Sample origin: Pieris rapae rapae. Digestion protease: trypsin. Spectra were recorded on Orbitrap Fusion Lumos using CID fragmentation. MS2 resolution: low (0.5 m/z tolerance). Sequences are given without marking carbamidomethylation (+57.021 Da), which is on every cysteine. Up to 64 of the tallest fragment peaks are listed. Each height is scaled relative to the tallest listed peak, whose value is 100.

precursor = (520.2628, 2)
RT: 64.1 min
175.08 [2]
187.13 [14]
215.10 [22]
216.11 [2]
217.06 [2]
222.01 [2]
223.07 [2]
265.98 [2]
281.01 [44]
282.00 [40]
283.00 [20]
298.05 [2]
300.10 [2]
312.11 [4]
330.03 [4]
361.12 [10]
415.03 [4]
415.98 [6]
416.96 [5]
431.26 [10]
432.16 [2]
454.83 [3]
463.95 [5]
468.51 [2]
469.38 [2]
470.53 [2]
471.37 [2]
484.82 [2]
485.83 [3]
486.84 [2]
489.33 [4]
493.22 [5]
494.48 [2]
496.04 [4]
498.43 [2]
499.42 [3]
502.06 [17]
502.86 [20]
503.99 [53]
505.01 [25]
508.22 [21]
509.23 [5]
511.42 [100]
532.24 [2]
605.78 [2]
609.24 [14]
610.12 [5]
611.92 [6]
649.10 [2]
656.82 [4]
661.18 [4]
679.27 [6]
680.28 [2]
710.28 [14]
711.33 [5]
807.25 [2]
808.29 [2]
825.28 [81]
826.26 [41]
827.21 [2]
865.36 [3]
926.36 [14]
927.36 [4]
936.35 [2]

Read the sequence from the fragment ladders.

For the precursor at m/z 520.2628 in charge state 2+, the neutral mass is 1038.511 Da.

Stepping through the y ions from the C-terminus, beginning from water plus a proton (19.018):
y1 175.08: +156.06 = R
y2 361.12: +186.04 = W
y3 508.22: +147.10 = F
y4 609.24: +101.02 = T
y5 710.28: +101.04 = T
y6 825.28: +115.00 = D
y7 926.36: +101.08 = T
Intact peptide (MH+) less the final y ion: 113.16 = L/I

b ions in order from the N-terminus, measured from a proton (1.007):
b2 215.10: +214.09 = a gap that may be D + V, or L/I + T (this step gives no order)
b3 330.03: +114.93 = D
b4 431.26: +101.23 = T
b5 532.24: +100.98 = T
b6 679.27: +147.03 = F
b7 865.36: +186.09 = W
Delta mass, final b ion to full peptide (MH+ minus water): 156.15 = R

Calculated mass 1038.513 Da; matched peptide ITDTTFWR. The ladders do not distinguish L from I.

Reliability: very strong, 99%
Peak assignments:
511.42 precursor-H2O²⁺
825.28 y6
826.26 y6 isotope
215.10 b2
508.22 y3
710.28 y5
926.36 y7
609.24 y4
187.13 a2
361.12 y2
431.26 b4
679.27 b6
711.33 y5 isotope
610.12 y4 isotope
509.23 y3 isotope
330.03 b3
927.36 y7 isotope
312.11 b3-H2O
661.18 b6-H2O
865.36 b7
808.29 y6-NH3
432.16 b4 isotope
807.25 y6-H2O
532.24 b5
680.28 b6 isotope
175.08 y1